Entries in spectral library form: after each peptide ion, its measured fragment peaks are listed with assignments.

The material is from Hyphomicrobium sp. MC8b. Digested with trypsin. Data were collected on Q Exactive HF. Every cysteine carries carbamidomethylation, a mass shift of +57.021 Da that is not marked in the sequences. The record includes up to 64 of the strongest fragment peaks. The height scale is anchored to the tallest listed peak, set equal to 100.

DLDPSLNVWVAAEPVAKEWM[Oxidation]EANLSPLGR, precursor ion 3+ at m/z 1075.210
228.135 : 10 = internal LN / 229.118 : 30 = b2 / 258.160 : 11 = internal VW-28 / 268.165 : 16 = internal PVA /
280.165 : 25 = internal PSL-18 / 282.108 : 13 = internal DPS-18 / 286.154 : 13 = internal VW / 298.176 : 6 = internal PSL /
300.121 : 8 = internal DPS / 344.145 : 23 = b3 / 395.193 : 13 / 400.197 : 16 = internal NVW /
412.219 : 47 = internal PSLN / 416.215 : 12 / 442.278 : 48 = y4 / 483.291 : 14 /
510.220 : 11 = b5-18 / 511.288 : 43 = internal PSLNV / 527.240 : 10 / 529.313 : 33 = y5 /
623.303 : 12 = b6-18 / 626.317 : 15 / 641.319 : 12 = b6 / 642.399 : 9 = y6 /
697.365 : 13 = internal PSLNVW / 738.325 : 10 = b7-17 / 756.430 : 13 = y7 / 796.425 : 16 /
809.403 : 11 = y14^2 / 812.392 : 6 / 833.449 : 11 / 843.466 : 43 /
844.457 : 12 / 854.425 : 15 = b8 / 907.466 : 42 = y16^2 / 972.513 : 47 /
1043.026 : 19 = y19^2 / 1043.528 : 27 = y19^2 iso1 / 1092.561 : 19 = y20^2 / 1103.551 : 48 = y10 /
1185.610 : 31 = y21^2 / 1186.592 : 29 / 1235.624 : 11 / 1276.671 : 20 /
1289.633 : 66 = y11 / 1292.154 : 12 = y23^2 / 1313.686 : 27 / 1418.671 : 59 = y12 /
1441.234 : 19 / 1460.735 : 6 / 1492.717 : 12 / 1546.772 : 31 = y13 /
1617.817 : 28 = y14 / 1619.779 : 6 / 1796.908 : 6 = y16-17 / 1813.946 : 100 = y16 /
1814.925 : 94 / 1815.900 : 43 / 1942.961 : 19 = y17 / 2013.981 : 16 = y18 /
2015.020 : 17 / 2085.040 : 28 = y19 / 2087.017 : 12 / 2184.085 : 11 = y20
ID confidence: confident

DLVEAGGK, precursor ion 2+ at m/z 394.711
60.045 : 1 / 70.066 : 4 / 72.081 : 22 = Imm-V / 84.081 : 12 = Imm-K-17 /
86.097 : 37 = Imm-L/I / 88.039 : 4 = a1 / 115.087 : 1 / 129.102 : 21 = y1-18 /
130.086 : 5 = y1-17 / 138.091 : 2 / 141.102 : 5 / 147.113 : 10 = y1 /
156.102 : 6 / 173.128 : 13 / 175.118 : 3 / 183.076 : 3 /
183.112 : 9 / 184.096 : 2 / 185.164 : 1 / 186.123 : 3 = y2-18 /
201.123 : 100 = a2 / 204.134 : 11 = y2 / 212.749 : 3 / 212.773 : 1 /
229.117 : 20 = b2 / 261.155 : 18 = y3 / 297.156 : 1 / 332.192 : 23 = y4 /
443.222 : 10 = y5-18 / 461.235 : 12 = y5 / 500.276 : 1 / 560.303 : 10 = y6 /
588.344 : 5
ID confidence: confident

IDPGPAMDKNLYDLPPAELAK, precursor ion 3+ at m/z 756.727
159.092 : 4 / 169.097 : 9 = internal PA / 183.113 : 6 / 183.150 : 5 /
186.088 : 2 / 200.139 : 6 = y2-18 / 201.124 : 12 = a2 / 218.149 : 6 = y2 /
226.118 : 5 = internal GPA / 229.119 : 12 = b2 / 252.134 : 4 = internal PGP / 266.151 : 8 = internal PPA /
270.109 : 2 = internal DPG / 279.098 : 5 = internal YD / 295.175 : 4 / 298.140 : 11 = internal PAE /
323.170 : 10 = internal PGPA / 331.233 : 7 = y3 / 363.213 : 18 = y7^2 / 367.197 : 4 /
378.213 : 6 / 392.181 : 2 = internal LYD / 395.192 : 22 = internal PPAE / 411.223 : 6 = internal PAEL /
415.164 : 7 = internal PAMD / 448.736 : 4 / 453.235 : 2 / 454.215 : 7 = b9-18^2 /
460.277 : 5 = y4 / 480.283 : 8 / 482.262 : 4 = internal PAELA / 508.278 : 14 = internal PPAEL /
530.267 : 6 / 551.317 : 2 / 569.238 : 11 = internal PGPAMD / 579.314 : 12 = internal PPAELA /
597.326 : 11 / 601.778 : 7 / 623.309 : 3 / 628.367 : 29 = y6 /
634.319 : 4 / 697.330 : 8 / 707.410 : 8 = y7-18 / 725.419 : 100 = y7 /
770.380 : 4 / 793.366 : 5 / 811.384 : 4 / 818.385 : 5 /
827.404 : 2 / 838.507 : 14 = y8 / 924.460 : 6 / 933.424 : 7 /
953.531 : 16 = y9 / 972.497 : 2 / 1039.487 : 2 = b10 / 1048.482 : 4 /
1061.518 : 5 = b20^2 / 1088.498 : 2 / 1105.492 : 4 / 1116.602 : 10 = y10 /
1161.562 : 4 / 1202.542 : 7 / 1315.631 : 7 = b12 / 1344.703 : 2
ID confidence: confident